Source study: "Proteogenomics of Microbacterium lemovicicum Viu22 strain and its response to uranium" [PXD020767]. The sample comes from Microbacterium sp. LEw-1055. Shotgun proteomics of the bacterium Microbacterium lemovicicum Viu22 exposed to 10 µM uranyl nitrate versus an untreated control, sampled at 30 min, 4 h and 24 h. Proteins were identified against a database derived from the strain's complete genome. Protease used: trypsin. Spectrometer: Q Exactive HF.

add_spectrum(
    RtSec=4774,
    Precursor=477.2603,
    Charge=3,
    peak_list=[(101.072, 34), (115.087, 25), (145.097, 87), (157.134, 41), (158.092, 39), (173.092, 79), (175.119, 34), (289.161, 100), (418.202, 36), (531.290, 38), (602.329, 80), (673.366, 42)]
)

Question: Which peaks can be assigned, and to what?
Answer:
- 175.119: y1
- 289.161: y3
- 418.202: y4
- 531.290: y5
- 602.329: y6
- 673.366: y7
- 173.092: b2
- 158.092: y1-17
- 145.097: a2
- 101.072: Q immonium

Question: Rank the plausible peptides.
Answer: TALETQLAALEGGR (confident)

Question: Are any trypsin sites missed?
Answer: None present.

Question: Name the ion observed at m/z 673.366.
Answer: m/z 673.366 is assigned as y7, that is, the last 7 residues (AALEGGR), charge 1+.

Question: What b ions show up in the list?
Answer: b2.

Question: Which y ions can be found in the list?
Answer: y1, y3, y4, y5, y6 and y7.